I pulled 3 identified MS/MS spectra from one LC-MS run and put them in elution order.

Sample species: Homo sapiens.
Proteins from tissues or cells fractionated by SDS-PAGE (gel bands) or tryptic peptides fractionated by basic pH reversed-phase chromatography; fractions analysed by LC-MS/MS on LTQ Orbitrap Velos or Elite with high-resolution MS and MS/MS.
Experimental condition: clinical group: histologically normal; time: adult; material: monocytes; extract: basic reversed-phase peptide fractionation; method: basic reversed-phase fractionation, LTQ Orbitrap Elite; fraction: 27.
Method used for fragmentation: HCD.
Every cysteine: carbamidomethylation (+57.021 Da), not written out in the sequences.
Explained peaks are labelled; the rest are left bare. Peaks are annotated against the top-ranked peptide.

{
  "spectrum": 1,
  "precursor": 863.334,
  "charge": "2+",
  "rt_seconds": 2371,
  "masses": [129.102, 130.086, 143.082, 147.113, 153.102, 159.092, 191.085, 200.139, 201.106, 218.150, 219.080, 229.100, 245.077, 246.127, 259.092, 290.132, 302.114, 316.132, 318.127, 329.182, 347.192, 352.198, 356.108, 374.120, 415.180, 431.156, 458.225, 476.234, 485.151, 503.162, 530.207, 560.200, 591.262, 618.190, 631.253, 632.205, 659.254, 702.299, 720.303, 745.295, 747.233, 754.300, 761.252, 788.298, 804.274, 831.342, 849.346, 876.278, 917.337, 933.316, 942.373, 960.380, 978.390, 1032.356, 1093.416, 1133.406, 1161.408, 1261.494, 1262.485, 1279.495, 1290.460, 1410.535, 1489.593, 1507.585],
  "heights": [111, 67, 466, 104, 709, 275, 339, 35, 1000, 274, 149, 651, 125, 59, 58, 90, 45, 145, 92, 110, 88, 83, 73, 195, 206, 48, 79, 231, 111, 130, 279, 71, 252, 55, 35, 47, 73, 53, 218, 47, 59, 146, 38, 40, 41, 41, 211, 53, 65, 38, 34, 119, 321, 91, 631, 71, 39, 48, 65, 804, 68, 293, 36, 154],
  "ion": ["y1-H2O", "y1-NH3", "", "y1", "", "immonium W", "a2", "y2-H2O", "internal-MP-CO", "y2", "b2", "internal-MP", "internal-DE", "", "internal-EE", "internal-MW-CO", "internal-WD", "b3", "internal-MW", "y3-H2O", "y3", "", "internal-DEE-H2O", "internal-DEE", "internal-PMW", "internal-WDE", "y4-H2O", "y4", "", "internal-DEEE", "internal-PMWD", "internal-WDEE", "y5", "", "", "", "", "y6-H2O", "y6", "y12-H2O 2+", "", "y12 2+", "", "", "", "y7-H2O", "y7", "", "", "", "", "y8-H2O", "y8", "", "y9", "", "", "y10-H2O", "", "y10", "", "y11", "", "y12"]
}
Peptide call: SMPMWDEEEDEEAK
ID confidence: firm, 99%
Protein's organism: Homo sapiens

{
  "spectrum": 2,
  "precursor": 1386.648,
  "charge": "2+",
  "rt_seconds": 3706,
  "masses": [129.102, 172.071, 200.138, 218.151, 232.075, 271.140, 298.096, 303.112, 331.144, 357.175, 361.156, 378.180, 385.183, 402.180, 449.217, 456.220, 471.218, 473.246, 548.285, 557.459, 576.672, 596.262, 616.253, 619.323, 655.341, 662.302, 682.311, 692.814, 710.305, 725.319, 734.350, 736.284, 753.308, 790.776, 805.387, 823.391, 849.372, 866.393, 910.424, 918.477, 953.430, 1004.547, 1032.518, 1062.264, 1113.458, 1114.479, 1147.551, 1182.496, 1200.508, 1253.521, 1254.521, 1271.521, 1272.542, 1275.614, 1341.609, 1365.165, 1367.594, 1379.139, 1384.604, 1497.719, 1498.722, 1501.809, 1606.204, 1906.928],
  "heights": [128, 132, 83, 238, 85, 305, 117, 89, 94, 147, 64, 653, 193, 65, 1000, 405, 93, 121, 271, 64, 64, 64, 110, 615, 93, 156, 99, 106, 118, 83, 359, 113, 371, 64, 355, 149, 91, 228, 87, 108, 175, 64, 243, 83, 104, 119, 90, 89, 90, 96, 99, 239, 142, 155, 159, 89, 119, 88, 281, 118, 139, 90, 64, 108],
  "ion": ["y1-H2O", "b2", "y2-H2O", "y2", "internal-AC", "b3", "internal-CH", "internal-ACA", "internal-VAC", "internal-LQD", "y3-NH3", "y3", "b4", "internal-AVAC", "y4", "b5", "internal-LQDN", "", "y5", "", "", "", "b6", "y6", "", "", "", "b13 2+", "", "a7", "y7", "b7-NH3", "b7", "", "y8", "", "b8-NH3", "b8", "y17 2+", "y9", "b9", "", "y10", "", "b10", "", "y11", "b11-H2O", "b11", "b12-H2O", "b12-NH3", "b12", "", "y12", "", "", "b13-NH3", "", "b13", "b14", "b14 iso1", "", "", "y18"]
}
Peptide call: [+43.0058]-GAVNACHLSCSALLQDNIADAVACAK
ID confidence: firm, 99%
Protein's organism: Homo sapiens

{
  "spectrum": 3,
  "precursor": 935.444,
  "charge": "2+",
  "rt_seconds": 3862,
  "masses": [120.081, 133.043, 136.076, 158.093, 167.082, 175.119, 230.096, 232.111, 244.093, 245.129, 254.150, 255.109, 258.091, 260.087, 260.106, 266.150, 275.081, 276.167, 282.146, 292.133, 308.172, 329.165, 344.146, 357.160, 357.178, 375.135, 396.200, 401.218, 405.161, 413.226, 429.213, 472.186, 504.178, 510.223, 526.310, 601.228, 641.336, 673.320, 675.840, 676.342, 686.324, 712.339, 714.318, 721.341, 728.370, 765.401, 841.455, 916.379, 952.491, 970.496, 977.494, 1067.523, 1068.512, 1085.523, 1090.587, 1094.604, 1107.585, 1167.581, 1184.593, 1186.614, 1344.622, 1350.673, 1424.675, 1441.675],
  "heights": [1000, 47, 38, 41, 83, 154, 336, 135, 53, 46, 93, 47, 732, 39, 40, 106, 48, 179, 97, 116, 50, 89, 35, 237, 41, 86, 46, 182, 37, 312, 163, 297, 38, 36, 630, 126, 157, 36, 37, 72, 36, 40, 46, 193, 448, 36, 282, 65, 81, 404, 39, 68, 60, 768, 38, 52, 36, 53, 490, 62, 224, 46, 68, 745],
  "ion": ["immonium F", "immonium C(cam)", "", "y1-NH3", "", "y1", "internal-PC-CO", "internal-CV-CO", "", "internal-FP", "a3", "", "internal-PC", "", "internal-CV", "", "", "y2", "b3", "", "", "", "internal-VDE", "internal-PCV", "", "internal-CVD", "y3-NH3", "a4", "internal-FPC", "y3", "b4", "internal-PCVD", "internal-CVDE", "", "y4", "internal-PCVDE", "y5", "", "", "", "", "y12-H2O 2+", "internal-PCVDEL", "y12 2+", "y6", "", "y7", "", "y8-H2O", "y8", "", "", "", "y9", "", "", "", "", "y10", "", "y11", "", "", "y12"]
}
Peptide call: [-17.0265]-QGLFPCVDELSDIHTR
ID confidence: firm, 99%
Protein's organism: Homo sapiens